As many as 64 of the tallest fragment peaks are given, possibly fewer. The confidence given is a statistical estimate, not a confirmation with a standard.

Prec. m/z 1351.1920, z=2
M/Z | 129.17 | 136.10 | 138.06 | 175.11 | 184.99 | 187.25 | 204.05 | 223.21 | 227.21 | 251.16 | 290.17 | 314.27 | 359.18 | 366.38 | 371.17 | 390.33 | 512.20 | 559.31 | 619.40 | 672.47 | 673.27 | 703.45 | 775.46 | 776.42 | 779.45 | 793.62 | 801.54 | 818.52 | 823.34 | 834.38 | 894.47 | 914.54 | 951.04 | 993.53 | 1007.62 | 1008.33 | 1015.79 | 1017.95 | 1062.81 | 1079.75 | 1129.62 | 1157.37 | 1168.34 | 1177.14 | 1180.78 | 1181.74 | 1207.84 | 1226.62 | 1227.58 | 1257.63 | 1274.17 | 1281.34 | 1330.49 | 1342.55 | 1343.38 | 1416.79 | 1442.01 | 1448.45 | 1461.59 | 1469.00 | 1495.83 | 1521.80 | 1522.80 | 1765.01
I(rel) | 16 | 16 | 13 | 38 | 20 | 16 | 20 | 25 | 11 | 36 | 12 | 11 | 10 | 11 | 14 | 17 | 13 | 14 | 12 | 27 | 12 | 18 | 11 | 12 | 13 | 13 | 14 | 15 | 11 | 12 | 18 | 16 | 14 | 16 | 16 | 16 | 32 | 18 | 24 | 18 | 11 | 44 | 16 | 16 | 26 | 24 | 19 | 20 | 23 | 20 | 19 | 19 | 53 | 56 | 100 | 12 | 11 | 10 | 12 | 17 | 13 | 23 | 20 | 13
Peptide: HLTPLGREFEGEEEYLEILGITR
Est. probability: 99%
Formula: C121H189N31O39; Precursor error: -2.4 ppm; Intensity explained: 39%; Bond coverage: 11 of 22; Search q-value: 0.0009; Protein: Limbic system-associated membrane protein (Lsamp, Q8BLK3); Protein positions: 167-189; Protein's organism: Mus musculus; Stretches of unproven order: H1-L2, T3-G6, E8-E10, G11-E13, E14-Y15, L19-G20, I21-T22
Assignments:
precursor-H2O^2 1342.55
b(20)^2 1157.37
y(1) 175.11
b(2) 251.16
b(17)^2 1015.79
y(6) 672.47
b(10) 1180.78
a(2) 223.21
y(13) 1521.80
y(21)^2 1226.62
y(13) M+1 1522.80
b(15)^2 894.47
y(8) 914.54
immonium Y 136.10
y(5) 559.31
y(3)-H2O 371.17
b(16)^2 951.04
y(7) 801.54
b(13) 1495.83
y(6) M+1 673.27
b(6) 619.40
b(7) 775.46

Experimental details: In terms of species, the sample is from Mus musculus. Experimental condition: strain: Swiss; material: brain synaptic membrane fraction; time: postnatal day 15; extract: immunoprecipitation, on-bead tryptic digest. Digest: trypsin. Tandem mass spectra were obtained on Orbitrap Fusion Lumos by means of HCD fragmentation. MS2 resolution: low (0.5 m/z tolerance).